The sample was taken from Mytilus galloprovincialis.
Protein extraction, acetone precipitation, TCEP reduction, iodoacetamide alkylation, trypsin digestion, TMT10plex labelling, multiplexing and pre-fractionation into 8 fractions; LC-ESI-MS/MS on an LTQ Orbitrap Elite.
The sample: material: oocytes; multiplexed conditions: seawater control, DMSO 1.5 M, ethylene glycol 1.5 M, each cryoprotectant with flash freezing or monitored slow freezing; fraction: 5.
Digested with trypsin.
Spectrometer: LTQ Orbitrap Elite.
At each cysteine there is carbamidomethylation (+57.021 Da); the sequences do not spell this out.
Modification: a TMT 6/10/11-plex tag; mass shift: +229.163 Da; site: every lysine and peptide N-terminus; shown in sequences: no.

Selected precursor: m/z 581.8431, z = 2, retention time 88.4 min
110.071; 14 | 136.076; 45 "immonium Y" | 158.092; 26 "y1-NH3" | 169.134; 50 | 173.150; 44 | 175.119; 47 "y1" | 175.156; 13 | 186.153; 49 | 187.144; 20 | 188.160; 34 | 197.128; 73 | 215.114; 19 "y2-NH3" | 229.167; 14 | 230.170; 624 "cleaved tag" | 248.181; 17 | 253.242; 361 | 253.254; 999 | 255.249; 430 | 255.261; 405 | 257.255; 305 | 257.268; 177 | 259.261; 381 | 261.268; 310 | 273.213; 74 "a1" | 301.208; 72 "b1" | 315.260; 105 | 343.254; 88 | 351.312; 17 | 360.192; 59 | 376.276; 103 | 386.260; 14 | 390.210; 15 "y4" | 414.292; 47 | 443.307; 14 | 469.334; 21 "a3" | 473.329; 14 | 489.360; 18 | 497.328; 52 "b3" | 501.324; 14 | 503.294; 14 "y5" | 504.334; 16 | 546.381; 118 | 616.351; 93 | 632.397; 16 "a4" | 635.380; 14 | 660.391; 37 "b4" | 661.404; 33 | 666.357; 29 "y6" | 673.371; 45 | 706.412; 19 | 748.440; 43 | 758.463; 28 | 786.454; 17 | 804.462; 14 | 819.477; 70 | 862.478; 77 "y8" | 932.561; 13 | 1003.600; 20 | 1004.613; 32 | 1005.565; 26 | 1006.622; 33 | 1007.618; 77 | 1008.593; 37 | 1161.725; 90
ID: APVYLGTGR
Match probability: 90%
Mods: only the fixed ones
Molecular formula: C50[13C]4H88N13[15N]O14
Theoretical neutral mass: 1161.6709 Da
Bonds covered: 5 of 8
Neutral mass: 1161.672 Da